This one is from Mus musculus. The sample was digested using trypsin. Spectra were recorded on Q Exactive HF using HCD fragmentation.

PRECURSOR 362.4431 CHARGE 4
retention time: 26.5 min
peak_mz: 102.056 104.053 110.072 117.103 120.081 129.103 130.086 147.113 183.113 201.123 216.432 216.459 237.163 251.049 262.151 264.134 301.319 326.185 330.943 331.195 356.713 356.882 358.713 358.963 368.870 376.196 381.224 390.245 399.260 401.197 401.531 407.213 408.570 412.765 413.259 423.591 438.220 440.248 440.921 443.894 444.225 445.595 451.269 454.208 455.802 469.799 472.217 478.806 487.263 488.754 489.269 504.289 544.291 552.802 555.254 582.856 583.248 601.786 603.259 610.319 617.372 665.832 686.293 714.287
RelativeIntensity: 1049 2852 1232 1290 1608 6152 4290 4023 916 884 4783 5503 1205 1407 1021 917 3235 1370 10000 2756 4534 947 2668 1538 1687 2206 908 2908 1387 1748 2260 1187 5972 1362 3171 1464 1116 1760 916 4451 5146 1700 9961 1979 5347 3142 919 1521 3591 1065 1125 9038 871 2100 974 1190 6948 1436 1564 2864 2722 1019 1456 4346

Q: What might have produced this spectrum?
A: VQDAREMLNSRK
Confidence: near certain

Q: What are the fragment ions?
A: Imm-E (102.056); Imm-M (104.053); y1-H2O+ (129.103); y1-NH3+ (130.086); y1+ (147.113); y9+++ (368.870); y3+ (390.245); y10+++ (407.213); internal DARE (472.217); y4-NH3+ (487.263); y4+ (504.289); y9-NH3++ (544.291); y9++ (552.802); y10++ (610.319); y5+ (617.372); y11-NH3++ (665.832)

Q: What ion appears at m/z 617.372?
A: The annotation at m/z 617.372 is y5+, which stands for the last 5 residues (LNSRK), charge 1+.

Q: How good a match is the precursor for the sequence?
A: Calc. m/z 362.4425, error +1.7 ppm.

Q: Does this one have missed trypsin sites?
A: 2 skipped, after R5 and R11.

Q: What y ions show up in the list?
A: y1, y3, y4, y5, y9 and y10.